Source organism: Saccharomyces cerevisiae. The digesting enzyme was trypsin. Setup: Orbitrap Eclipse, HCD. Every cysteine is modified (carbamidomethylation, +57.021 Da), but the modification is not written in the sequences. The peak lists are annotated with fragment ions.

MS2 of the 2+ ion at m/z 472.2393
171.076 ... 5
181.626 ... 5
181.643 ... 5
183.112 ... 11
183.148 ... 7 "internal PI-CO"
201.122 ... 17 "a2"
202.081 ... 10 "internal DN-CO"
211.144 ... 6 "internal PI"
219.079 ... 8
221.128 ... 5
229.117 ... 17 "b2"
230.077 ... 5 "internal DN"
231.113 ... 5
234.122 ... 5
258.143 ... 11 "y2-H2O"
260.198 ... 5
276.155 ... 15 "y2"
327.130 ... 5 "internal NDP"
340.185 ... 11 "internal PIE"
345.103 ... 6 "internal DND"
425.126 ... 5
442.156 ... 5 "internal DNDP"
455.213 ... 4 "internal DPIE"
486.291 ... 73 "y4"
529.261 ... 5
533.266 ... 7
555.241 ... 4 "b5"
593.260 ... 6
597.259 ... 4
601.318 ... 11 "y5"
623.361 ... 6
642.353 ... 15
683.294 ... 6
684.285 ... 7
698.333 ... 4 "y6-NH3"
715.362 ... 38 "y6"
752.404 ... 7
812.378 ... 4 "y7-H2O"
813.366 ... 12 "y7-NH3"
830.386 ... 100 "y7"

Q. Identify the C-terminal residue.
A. Lysine, i.e. K.

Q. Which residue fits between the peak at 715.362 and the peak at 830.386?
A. They sit 115.024 apart, and that matches aspartate (D) (residue mass 115.027).

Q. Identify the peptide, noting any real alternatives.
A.
#1 IDNDPIEK	0.99

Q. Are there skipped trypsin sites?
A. None present.

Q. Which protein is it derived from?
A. Nucleoporin NUP170 (NUP170, P38181), residues 1479 to 1486.